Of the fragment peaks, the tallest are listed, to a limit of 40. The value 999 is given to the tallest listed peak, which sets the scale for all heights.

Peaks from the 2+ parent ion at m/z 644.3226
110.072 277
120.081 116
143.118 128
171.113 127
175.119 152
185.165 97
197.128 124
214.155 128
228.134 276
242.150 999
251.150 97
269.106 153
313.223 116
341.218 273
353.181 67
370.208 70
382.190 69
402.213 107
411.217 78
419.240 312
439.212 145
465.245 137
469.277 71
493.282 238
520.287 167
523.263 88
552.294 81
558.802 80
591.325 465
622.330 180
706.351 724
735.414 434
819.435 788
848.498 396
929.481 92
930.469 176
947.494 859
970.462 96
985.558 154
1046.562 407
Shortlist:
  FGLSGFGASGPYK - possible
Peak labels: 622.330 -> y6; 120.081 -> immonium F; 970.462 -> y10

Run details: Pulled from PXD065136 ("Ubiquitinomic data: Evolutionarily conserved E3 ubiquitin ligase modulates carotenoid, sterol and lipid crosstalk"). This sample is of Phaffia rhodozyma origin. Proteins were extracted from 12 h cultures in urea buffer, alkylated with iodoacetamide, digested with trypsin and desalted on C18. K-ε-GG peptides were enriched by antibody. Analysis used nanoLC C18 on a Q Exactive HF-X in positive mode, DDA top20 with HCD. Conditions of this sample: strain: CBS 6938; material: cells; time: 12 h culture; extract: K-ε-GG ubiquitin remnant peptide enrichment. Digestion enzyme: trypsin. Fragmentation by HCD; spectra measured on Q Exactive HF-X.